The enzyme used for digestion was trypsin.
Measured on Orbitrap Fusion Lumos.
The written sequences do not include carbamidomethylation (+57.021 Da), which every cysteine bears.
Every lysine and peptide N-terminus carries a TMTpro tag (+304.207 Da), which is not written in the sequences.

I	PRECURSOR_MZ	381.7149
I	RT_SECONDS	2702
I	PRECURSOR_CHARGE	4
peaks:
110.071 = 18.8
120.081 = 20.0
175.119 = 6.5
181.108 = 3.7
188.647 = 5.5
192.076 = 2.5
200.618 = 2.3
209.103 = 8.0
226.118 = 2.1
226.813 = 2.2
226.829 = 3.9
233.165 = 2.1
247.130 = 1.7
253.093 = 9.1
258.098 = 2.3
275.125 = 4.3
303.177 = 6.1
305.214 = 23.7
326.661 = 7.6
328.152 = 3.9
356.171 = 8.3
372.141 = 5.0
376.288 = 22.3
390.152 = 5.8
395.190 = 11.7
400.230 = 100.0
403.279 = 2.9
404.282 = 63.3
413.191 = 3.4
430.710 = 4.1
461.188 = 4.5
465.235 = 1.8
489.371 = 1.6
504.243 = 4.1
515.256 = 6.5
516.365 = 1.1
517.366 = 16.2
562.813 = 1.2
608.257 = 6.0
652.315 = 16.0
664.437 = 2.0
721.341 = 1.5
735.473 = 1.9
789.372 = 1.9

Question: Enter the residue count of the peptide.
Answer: It has 11 residues.

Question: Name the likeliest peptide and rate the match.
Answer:
  VLFAHHDPGAR (99%)

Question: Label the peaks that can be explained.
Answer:
175.12	y(1)
303.18	y(3)
400.23	y(4)
200.62	y(4)(2+)
515.26	y(5)
652.32	y(6)
326.66	y(6)(2+)
789.37	y(7)
395.19	y(7)(2+)
430.71	y(8)(2+)
504.24	y(9)(2+)
404.28	b(1)
517.37	b(2)
664.44	b(3)
735.47	b(4)
562.81	b(7)(2+)
376.29	a(1)
489.37	a(2)
181.11	internal AH-CO
209.10	internal AH
226.12	internal PGA
247.13	internal HH-CO
253.09	internal HD
275.13	internal HH
356.17	internal FAH
390.15	internal HHD
461.19	internal AHHD
110.07	immonium H
120.08	immonium F
305.21	intact tag